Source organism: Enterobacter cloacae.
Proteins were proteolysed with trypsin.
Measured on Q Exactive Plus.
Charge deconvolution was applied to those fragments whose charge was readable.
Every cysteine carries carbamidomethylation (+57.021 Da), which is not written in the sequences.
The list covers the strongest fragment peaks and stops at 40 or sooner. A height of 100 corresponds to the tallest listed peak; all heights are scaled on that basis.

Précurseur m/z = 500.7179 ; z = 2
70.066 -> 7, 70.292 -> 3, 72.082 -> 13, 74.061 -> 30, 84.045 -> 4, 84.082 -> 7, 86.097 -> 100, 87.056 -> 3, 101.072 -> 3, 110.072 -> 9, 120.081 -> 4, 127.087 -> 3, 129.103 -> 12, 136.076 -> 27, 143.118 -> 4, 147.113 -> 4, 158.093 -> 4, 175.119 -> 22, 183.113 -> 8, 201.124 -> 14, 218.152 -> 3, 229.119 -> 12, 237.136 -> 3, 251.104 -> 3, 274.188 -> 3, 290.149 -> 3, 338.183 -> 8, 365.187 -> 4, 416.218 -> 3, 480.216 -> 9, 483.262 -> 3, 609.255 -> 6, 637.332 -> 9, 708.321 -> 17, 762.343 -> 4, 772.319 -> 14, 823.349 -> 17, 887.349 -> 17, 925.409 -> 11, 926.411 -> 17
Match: IDYEDM[Oxidation]AK (almost certain, 99%)
PTMs: oxidation on M6; Molecular formula: C42H65N9O17S; Matched intensity: 61%; Bonds covered: 7 of 7; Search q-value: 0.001; Observed mass: 999.421 Da; Stretches of unproven order: none
Matched peaks:
84.045: Imm-E-H2O
84.082: Imm-K-NH3
86.097: Imm-L/I
129.103: y1-H2O
136.076: Imm-Y
147.113: y1
201.124: a2
218.152: y2
229.119: b2
365.187: y3
416.218: y4-CH4SO
480.216: y4
609.255: y5
708.321: y6-CH4SO
772.319: y6
823.349: y7-CH4SO
887.349: y7